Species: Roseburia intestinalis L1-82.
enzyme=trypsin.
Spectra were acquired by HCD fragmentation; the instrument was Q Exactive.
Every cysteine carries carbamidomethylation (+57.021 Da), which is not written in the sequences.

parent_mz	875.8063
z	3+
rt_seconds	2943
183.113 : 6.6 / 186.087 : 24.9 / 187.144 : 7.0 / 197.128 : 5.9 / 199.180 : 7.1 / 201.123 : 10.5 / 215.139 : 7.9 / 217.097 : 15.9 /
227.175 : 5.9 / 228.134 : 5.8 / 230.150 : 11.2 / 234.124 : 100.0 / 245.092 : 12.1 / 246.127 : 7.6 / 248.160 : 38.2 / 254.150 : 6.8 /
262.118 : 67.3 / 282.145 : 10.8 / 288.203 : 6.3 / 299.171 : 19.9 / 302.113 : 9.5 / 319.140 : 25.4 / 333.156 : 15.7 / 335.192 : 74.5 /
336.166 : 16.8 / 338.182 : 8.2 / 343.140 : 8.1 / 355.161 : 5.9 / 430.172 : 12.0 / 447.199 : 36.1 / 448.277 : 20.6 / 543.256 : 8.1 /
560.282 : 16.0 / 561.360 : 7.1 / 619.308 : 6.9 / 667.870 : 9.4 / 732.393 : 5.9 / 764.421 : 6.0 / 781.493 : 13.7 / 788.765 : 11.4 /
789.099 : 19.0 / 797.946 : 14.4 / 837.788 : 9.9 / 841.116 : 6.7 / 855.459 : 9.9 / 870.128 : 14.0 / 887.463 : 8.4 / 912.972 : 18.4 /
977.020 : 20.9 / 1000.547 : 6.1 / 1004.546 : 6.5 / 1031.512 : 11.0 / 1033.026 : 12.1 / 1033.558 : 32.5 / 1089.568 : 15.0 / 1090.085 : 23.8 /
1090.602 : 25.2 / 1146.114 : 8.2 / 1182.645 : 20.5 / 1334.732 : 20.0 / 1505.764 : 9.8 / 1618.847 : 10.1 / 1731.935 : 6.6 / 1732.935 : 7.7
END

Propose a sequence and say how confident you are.
* NFGQILKDDFLPYRDELLISTK (very high, 99%)

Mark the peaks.
int IS-H2O (183.113) | int GQ (186.087) | int IL-CO (199.180) | int IS (201.123) | int IL (227.175) | y(2)-H2O (230.150) | a(2) (234.124) | b(2)-NH3 (245.092) | y(2) (248.160) | b(2) (262.118) | int GQI (299.171) | b(3)-NH3 (302.113) | b(3) (319.140) | int FGQ (333.156) | y(3) (335.192) | b(4)-NH3 (430.172) | b(4) (447.199) | y(4) (448.277) | b(5)-NH3 (543.256) | b(5) (560.282) | y(5) (561.360) | y(11)++ (667.870) | y(20)+++ (788.765) | y(20)+++ isotope (789.099) | y(13)++ (797.946) | y(21)+++ (837.788) | y(14)++ (855.459) | precursor-NH3+++ (870.128) | y(15)++ (912.972) | y(16)++ (977.020) | b(9) (1031.512) | b(17)++ (1033.026) | y(17)++ (1033.558) | b(18)++ (1089.568) | b(19)++ (1146.114) | y(20)++ (1182.645) | y(11) (1334.732)